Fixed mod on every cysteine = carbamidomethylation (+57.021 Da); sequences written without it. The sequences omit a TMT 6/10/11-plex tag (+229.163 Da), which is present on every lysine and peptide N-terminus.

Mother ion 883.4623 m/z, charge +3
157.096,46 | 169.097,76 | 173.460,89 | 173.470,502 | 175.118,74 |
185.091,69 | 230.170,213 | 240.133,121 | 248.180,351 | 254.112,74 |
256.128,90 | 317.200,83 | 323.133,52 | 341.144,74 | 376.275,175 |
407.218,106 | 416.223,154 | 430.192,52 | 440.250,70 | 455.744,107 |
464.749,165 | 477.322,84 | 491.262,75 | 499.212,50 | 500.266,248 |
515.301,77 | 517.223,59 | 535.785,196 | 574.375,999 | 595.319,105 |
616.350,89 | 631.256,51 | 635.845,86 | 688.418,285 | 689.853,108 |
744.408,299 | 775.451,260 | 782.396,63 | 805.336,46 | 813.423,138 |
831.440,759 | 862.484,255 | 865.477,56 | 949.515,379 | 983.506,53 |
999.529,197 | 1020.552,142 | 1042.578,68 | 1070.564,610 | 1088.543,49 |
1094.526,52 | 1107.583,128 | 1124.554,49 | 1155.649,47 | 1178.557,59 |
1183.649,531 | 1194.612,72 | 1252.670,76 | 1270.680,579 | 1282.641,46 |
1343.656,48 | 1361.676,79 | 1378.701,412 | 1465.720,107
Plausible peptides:
#1 SPTTQSPAALSPSSSASSSNPTK - 0.99
Mods: only the fixed ones
Molecular formula: C105[13C]8H188N28[15N]2O42
Calculated mass: 2647.3706 Da
Share of listed intensity explained: 72%
Neutral mass: 2647.365 Da
Fragment matches: {"376.275": "y1", "477.322": "y2", "574.375": "y3", "688.418": "y4", "775.451": "y5", "862.484": "y6", "949.515": "y7", "1020.552": "y8", "1107.583": "y9", "1194.612": "y10", "1378.701": "y12", "689.853": "y12++", "1465.720": "y13", "317.200": "b1", "515.301": "b3", "616.350": "b4", "744.408": "b5", "831.440": "b6", "999.529": "b8", "1070.564": "b9", "1183.649": "b10", "1270.680": "b11", "1361.676": "y12-NH3", "813.423": "b6-H2O", "1252.670": "b11-H2O", "1042.578": "a9", "1155.649": "a10", "157.096": "internal SP-CO", "169.097": "internal PA", "185.091": "internal SP", "240.133": "internal PAA", "256.128": "internal SPA", "430.192": "internal PSSSA", "440.250": "internal PAALS", "517.223": "internal PSSSAS", "230.170": "cleaved tag"}

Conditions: Source organism: Thermochaetoides thermophila. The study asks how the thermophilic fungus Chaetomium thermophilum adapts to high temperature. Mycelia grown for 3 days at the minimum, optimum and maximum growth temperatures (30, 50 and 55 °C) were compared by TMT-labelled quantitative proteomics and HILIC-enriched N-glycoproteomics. Experimental condition: strain: CGMCC 3.17990; material: mycelium; medium: CCM medium; time: 3 days growth; temperature: 30, 50 and 55 °C mixed in one TMT set; fraction: 11. Digestion protease: trypsin. The mass spectrometer used was Q Exactive Plus, with HCD as the fragmentation method.